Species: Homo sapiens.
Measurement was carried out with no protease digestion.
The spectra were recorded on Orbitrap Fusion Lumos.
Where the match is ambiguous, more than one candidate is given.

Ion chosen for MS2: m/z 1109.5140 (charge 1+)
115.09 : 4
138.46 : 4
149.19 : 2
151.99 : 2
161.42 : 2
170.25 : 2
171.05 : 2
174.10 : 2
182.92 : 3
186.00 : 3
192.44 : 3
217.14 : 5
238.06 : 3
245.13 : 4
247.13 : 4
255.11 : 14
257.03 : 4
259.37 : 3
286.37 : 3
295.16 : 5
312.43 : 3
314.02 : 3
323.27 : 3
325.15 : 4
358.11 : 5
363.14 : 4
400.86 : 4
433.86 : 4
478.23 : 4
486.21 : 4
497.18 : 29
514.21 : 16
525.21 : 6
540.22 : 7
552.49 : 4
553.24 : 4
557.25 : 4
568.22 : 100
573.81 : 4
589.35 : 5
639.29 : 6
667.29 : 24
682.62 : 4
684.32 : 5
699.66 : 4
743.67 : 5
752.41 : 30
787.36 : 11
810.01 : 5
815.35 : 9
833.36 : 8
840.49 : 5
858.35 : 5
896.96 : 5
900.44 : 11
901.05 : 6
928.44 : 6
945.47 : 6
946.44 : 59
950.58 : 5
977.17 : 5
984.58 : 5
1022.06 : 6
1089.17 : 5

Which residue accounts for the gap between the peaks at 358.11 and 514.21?
The separation is 156.10, consistent with arginine (R) at residue mass 156.10.

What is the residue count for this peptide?
The peptide has 9 residues.

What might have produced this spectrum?
(pyro)-QMDRAVMLY
Certainty: secure
Competing matches: none

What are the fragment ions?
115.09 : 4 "?"
138.46 : 4 "?"
149.19 : 2 "?"
151.99 : 2 "?"
161.42 : 2 "?"
170.25 : 2 "?"
171.05 : 2 "?"
174.10 : 2 "?"
182.92 : 3 "?"
186.00 : 3 "?"
192.44 : 3 "?"
217.14 : 5 "int. ML-CO"
238.06 : 3 "?"
245.13 : 4 "int. ML"
247.13 : 4 "?"
255.11 : 14 "?"
257.03 : 4 "?"
259.37 : 3 "?"
286.37 : 3 "?"
295.16 : 5 "y2"
312.43 : 3 "?"
314.02 : 3 "?"
323.27 : 3 "?"
325.15 : 4 "?"
358.11 : 5 "b3"
363.14 : 4 "?"
400.86 : 4 "?"
433.86 : 4 "?"
478.23 : 4 "?"
486.21 : 4 "a4"
497.18 : 29 "b4-NH3"
514.21 : 16 "b4"
525.21 : 6 "?"
540.22 : 7 "?"
552.49 : 4 "?"
553.24 : 4 "?"
557.25 : 4 "?"
568.22 : 100 "b5-NH3"
573.81 : 4 "?"
589.35 : 5 "?"
639.29 : 6 "?"
667.29 : 24 "b6-NH3"
682.62 : 4 "?"
684.32 : 5 "b6"
699.66 : 4 "?"
743.67 : 5 "?"
752.41 : 30 "y6"
787.36 : 11 "a7"
810.01 : 5 "?"
815.35 : 9 "b7"
833.36 : 8 "?"
840.49 : 5 "?"
858.35 : 5 "?"
896.96 : 5 "?"
900.44 : 11 "a8"
901.05 : 6 "?"
928.44 : 6 "b8"
945.47 : 6 "?"
946.44 : 59 "?"
950.58 : 5 "?"
977.17 : 5 "?"
984.58 : 5 "?"
1022.06 : 6 "?"
1089.17 : 5 "?"